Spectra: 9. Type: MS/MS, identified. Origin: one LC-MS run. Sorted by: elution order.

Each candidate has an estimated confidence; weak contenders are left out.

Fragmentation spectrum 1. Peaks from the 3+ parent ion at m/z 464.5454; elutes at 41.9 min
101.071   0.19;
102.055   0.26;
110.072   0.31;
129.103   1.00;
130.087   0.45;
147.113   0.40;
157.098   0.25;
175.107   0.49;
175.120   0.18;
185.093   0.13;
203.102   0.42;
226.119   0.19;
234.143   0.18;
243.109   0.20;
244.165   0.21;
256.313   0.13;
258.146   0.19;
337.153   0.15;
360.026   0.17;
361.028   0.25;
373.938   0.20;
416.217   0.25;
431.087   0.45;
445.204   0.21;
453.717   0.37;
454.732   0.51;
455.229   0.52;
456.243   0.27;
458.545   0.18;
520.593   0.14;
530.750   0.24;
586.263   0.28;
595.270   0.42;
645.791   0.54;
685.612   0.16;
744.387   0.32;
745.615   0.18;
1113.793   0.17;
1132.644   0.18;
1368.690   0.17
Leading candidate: TTENDSPNKEEK
Conf.: 90%
Alternative assignments: none
Mods: none | Elemental formula: C55H90N16O26 | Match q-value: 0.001
Peak identities:
y1 147.113
y6 744.387
y7 2+ 416.217
y9 2+ 530.750
y10 2+ 595.270
y11 2+ 645.791
b2 203.102
y1-H2O 129.103
y1-NH3 130.087
y2-H2O 258.146
y10-H2O 2+ 586.263
b2-H2O 185.093
a2 175.107
precursor-H2O 3+ 458.545
imm(E) 102.055

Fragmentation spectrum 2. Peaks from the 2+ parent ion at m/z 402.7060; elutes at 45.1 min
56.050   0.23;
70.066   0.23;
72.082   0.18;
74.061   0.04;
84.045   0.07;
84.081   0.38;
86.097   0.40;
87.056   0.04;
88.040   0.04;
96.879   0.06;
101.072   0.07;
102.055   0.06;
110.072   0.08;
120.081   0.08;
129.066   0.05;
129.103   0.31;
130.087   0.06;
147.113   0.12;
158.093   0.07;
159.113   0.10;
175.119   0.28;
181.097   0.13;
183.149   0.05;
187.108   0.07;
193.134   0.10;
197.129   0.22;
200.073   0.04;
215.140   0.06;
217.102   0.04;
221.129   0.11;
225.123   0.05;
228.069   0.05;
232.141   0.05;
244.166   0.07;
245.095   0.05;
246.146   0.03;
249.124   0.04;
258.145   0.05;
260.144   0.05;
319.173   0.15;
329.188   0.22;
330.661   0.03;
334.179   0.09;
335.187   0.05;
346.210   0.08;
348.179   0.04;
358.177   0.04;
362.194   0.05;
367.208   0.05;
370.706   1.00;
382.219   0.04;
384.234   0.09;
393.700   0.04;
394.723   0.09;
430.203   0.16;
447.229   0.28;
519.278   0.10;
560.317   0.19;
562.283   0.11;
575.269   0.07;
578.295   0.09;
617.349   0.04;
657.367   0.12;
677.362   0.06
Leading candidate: M(+15.99)PLQSGR
Conf.: 99%
Alternative assignments: none
Mods: oxidation on M1 | Elemental formula: C32H57N11O11S | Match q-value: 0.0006
Peak identities:
y1 175.119
y2 232.141
y3 319.173
y4 447.229
y5 560.317
y6 657.367
y6 2+ 329.188
b2 245.095
b3 358.177
y1-NH3 158.093
y4-NH3 430.203
b2-CH4SO 181.097
a2 217.102
precursor-CH4SO 2+ 370.706
precursor-H2O 2+ 393.700
imm(P) 70.066
imm(Q-NH3) 84.045
imm(L/I) 86.097
imm(Q) 101.072

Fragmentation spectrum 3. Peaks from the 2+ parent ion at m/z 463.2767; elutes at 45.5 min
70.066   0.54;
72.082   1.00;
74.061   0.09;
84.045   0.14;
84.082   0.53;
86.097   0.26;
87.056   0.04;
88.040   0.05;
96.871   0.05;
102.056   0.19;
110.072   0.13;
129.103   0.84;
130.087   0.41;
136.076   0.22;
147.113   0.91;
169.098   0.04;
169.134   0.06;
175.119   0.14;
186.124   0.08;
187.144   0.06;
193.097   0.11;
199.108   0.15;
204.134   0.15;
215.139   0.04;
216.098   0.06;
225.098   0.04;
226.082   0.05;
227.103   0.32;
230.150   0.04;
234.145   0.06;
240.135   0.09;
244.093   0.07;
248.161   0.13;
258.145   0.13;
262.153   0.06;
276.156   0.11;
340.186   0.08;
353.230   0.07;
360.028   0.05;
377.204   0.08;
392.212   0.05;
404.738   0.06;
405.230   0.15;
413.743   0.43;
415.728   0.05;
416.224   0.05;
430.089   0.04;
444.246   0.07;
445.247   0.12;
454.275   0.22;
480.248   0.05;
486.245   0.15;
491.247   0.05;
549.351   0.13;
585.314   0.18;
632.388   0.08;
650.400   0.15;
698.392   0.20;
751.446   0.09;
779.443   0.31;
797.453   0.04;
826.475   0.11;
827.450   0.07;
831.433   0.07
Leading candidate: VPRPVTEK
Conf.: 99%
Alternative assignments: none
Mods: none | Elemental formula: C41H72N12O12 | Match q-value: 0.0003
Peak identities:
y1 147.113
y2 276.156
y3 377.204
y7 826.475
y7 2+ 413.743
b3 353.230
b5 549.351
b6 650.400
b7 779.443
y1-H2O 129.103
y1-NH3 130.087
y2-H2O 258.145
y7-H2O 2+ 404.738
y7-NH3 2+ 405.230
b6-H2O 632.388
a2 169.134
a7 751.446
precursor-H2O 2+ 454.275
imm(P) 70.066
imm(V) 72.082
imm(T) 74.061
imm(E-H2O) 84.045
imm(K-NH3) 84.082
imm(E) 102.056

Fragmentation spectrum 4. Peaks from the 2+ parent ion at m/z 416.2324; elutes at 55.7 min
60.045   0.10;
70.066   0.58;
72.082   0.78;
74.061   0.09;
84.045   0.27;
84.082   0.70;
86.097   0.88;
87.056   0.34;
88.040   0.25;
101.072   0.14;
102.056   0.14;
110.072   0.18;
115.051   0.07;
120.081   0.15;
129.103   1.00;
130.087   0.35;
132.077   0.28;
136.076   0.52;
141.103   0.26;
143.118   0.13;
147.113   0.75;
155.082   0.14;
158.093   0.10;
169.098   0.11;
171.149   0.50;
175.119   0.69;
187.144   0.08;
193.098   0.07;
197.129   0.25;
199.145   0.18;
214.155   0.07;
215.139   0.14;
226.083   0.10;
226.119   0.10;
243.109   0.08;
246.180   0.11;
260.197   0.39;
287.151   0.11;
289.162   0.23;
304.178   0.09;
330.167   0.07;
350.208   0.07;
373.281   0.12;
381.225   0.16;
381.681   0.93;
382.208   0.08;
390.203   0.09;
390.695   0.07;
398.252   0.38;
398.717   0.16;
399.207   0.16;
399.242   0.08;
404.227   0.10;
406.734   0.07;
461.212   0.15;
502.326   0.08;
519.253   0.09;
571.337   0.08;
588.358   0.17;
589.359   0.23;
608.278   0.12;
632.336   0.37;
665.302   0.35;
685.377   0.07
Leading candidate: NQSEILK
Conf.: 99%
Alternative assignments: none
Mods: none | Elemental formula: C35H62N10O13 | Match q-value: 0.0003
Peak identities:
y1 147.113
y2 260.197
y3 373.281
y4 502.326
y5 589.359
b2 243.109
y1-H2O 129.103
y1-NH3 130.087
y6-H2O 2+ 350.208
b2-NH3 226.083
a1 87.056
int(SEI) 330.167
imm(S) 60.045
imm(E-H2O) 84.045
imm(K-NH3) 84.082
imm(L/I) 86.097
imm(Q) 101.072
imm(E) 102.056

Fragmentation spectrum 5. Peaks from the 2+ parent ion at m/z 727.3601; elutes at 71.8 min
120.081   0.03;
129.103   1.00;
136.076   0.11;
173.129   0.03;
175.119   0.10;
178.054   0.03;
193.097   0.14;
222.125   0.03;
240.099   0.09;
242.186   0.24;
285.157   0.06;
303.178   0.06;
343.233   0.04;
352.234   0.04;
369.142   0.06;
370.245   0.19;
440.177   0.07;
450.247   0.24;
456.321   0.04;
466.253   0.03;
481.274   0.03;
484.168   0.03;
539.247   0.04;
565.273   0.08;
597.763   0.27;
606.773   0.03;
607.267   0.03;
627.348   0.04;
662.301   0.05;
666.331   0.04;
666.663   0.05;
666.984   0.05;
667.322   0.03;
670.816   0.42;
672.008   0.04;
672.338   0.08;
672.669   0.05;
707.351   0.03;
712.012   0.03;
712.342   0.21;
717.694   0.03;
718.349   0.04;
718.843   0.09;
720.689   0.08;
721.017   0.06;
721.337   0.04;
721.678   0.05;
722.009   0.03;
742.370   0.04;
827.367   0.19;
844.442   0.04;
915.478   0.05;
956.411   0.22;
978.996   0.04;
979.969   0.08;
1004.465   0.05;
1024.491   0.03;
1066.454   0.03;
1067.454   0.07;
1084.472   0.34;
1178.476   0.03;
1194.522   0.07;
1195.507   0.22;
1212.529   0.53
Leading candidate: IKQQEDFDFQR
Conf.: 99%
Alternative assignments: none
Mods: none | Elemental formula: C64H96N18O21 | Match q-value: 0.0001
Peak identities:
y1 175.119
y2 303.178
y3 450.247
y4 565.273
y5 712.342
y6 827.367
y7 956.411
y8 1084.472
y9 1212.529
y9 2+ 606.773
y10 2+ 670.816
b2 242.186
b3 370.245
b5 627.348
b6 742.370
b8 1004.465
y8-H2O 1066.454
y9-H2O 1194.522
y9-NH3 1195.507
y9-H2O 2+ 597.763
y10-NH3 2+ 662.301
b3-H2O 352.234
b4-NH3 481.274
precursor-H2O 2+ 718.349
precursor-NH3 2+ 718.843
imm(F) 120.081

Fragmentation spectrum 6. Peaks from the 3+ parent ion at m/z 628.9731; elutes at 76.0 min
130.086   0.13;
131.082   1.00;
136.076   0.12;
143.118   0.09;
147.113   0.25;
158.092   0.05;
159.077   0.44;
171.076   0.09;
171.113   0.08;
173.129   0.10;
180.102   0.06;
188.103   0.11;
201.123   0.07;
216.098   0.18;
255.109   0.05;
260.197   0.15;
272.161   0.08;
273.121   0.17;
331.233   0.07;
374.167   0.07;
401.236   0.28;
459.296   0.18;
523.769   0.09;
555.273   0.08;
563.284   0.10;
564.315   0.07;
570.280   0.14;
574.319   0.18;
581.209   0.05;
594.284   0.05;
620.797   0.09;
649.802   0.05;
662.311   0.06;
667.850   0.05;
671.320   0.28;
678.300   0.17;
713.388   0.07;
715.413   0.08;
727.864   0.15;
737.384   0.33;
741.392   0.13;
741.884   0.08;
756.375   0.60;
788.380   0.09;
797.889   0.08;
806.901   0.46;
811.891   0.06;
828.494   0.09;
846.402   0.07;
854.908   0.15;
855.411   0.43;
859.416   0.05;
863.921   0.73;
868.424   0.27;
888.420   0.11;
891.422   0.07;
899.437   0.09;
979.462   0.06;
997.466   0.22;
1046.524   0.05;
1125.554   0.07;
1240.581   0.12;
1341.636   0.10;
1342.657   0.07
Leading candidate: SANTGLTDKEMYDQALK
Conf.: 99%
Alternative assignments: none
Mods: none | Elemental formula: C79H129N21O30S | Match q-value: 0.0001
Peak identities:
y1 147.113
y2 260.197
y3 331.233
y4 459.296
y5 574.319
y6 737.384
y7 868.424
y8 997.466
y9 1125.554
y9 2+ 563.284
y10 1240.581
y10 2+ 620.797
y11 1341.636
y11 2+ 671.320
y12 2+ 727.864
y13 2+ 756.375
y14 2+ 806.901
y15 2+ 863.921
y16 2+ 899.437
b2 159.077
b3 273.121
b4 374.167
y1-NH3 130.086
y8-H2O 979.462
y11-H2O 2+ 662.311
y14-H2O 2+ 797.889
y15-H2O 2+ 854.908
y15-NH3 2+ 855.411
b3-H2O 255.109
a2 131.082
int(GL-CO) 143.118
int(GL) 171.113
int(NT-CO) 188.103
int(NT) 216.098
int(TGL) 272.161
imm(Y) 136.076

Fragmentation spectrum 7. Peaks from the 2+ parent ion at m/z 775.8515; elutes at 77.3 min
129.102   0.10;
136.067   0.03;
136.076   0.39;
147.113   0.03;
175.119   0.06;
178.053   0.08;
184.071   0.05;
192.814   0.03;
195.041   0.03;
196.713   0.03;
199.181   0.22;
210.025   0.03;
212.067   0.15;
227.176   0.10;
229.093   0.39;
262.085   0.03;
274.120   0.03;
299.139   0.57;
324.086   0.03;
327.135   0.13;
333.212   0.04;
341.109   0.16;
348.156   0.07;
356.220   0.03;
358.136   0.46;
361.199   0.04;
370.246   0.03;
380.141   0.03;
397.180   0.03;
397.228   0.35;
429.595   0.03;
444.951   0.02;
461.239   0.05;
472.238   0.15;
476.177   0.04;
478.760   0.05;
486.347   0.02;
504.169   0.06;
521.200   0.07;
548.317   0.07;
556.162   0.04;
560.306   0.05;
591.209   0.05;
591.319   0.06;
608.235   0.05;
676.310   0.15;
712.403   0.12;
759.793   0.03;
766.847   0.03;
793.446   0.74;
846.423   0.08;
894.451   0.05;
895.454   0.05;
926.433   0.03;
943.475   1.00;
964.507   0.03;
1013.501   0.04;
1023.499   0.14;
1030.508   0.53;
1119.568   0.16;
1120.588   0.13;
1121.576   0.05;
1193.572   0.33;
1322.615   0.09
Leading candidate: NNEYSPGINSNWR
Conf.: 99%
Alternative assignments: none
Mods: none | Elemental formula: C66H95N21O23 | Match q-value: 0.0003
Peak identities:
y1 175.119
y2 361.199
y7 846.423
y8 943.475
y8 2+ 472.238
y9 1030.508
y10 1193.572
y11 1322.615
b2 229.093
b3 358.136
b4 521.200
b5 608.235
b2-NH3 212.067
b3-NH3 341.109
b4-NH3 504.169
b5-NH3 591.209
precursor-H2O 2+ 766.847
int(YSP) 348.156
imm(Y) 136.076

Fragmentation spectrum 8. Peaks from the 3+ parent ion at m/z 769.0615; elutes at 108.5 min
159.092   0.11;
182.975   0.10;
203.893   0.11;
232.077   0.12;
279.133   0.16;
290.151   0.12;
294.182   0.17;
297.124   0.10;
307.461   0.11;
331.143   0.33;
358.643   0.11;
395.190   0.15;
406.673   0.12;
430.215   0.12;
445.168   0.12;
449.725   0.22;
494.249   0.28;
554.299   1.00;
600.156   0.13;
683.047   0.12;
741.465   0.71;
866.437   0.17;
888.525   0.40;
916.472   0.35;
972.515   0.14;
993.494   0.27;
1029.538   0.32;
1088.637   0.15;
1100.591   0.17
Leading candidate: C(+57.02)AVVSAIGSAAFAAGSAFIPYFK
Conf.: 90%
Alternative assignments: none
Mods: carbamidomethylation on C1 | Elemental formula: C108H161N25O29S | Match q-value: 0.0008
Peak identities:
y2 294.182
y4 554.299
y8 972.515
y9 1029.538
y10 1100.591
b2 232.077
b3 331.143
b4 430.215
b10 916.472
int(AAF) 290.151

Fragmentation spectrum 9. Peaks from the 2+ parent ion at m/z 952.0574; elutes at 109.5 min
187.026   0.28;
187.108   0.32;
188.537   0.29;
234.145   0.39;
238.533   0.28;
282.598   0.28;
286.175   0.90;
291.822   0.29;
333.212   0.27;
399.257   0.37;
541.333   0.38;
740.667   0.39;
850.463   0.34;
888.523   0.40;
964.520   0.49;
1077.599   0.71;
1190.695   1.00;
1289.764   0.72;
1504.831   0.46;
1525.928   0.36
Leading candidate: SVVISQVILNTMTALVSK
Conf.: 90%
Alternative assignments: none
Mods: none | Elemental formula: C84H151N21O26S | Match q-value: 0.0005
Peak identities:
y2 234.145
y3 333.212
y8 850.463
y9 964.520
y10 1077.599
y11 1190.695
y12 1289.764
y14 1504.831
b2 187.108
b3 286.175
b4 399.257

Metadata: Sample organism: Saccharomyces cerevisiae. Experimental condition: treatment: anti-FLAG pull-down (bait Xrn1-FLAG); extract: SDS-PAGE in-gel tryptic digest. The protease here was trypsin. Measured on Q Exactive (HCD).